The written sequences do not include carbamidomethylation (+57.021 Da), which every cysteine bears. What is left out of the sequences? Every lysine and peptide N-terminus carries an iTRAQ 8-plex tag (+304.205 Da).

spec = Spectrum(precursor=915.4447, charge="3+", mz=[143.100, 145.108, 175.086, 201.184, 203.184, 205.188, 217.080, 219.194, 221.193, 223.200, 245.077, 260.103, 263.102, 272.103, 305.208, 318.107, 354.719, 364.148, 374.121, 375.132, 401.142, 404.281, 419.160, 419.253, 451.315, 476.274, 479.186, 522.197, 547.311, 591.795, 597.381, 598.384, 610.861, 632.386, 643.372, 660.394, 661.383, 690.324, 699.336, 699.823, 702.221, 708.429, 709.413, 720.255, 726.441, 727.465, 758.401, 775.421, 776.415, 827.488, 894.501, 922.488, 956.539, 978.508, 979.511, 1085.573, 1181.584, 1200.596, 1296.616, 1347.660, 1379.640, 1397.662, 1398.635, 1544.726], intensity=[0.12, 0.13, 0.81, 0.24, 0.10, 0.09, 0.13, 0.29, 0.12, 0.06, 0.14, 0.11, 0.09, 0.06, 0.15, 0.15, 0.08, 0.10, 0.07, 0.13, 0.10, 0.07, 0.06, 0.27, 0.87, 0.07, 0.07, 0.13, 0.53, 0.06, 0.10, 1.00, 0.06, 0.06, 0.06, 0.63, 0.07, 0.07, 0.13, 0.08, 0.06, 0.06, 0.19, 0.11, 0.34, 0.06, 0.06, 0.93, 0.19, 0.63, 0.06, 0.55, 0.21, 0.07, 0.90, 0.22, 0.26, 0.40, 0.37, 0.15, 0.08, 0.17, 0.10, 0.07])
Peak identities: 451.315 = y(1) +K; 598.384 = y(2) +F; 726.441 = y(3) +Q; 827.488 = y(4) +T; 956.539 = y(5) +E; 1085.573 = y(6) +E; 1200.596 = y(7) +D; 1347.660 = y(8) +F; 419.253 = b(1) +N; 476.274 = b(2) +G; 547.311 = b(3) +A; 660.394 = b(4) +I; 775.421 = b(5) +D; 922.488 = b(6) +F; 979.511 = b(7) +G; 1181.584 = b(8) +W[Oxidation]; 1296.616 = b(9) +D; 1397.662 = b(10) +T; 1544.726 = b(11) +F; 708.429 = y(3)-18; 709.413 = y(3)-17; 591.795 = y(7)-18^2; 643.372 = b(4)-17; 758.401 = b(5)-17; 1379.640 = b(10)-18; 217.080 = int DT; 245.077 = int DE; 260.103 = int GW[Oxidation]; 263.102 = int DF; 318.107 = int W[Oxidation]D; 364.148 = int DTF; 522.197 = int DFGW[Oxidation]
Proposed peptides: {"NGAIDFGW[Oxidation]DTFDEETQFK": "90%"}
Calculated monoisotopic mass: 2743.3227 Da; Residues the ladder does not order: none

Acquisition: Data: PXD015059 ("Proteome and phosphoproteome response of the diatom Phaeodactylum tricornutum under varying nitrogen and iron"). The analysed material came from Phaeodactylum tricornutum. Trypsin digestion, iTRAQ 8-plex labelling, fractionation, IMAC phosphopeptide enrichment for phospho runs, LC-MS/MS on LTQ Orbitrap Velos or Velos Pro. Experimental condition: material: cells. For digestion, trypsin was used. Instrument | LTQ Orbitrap Velos.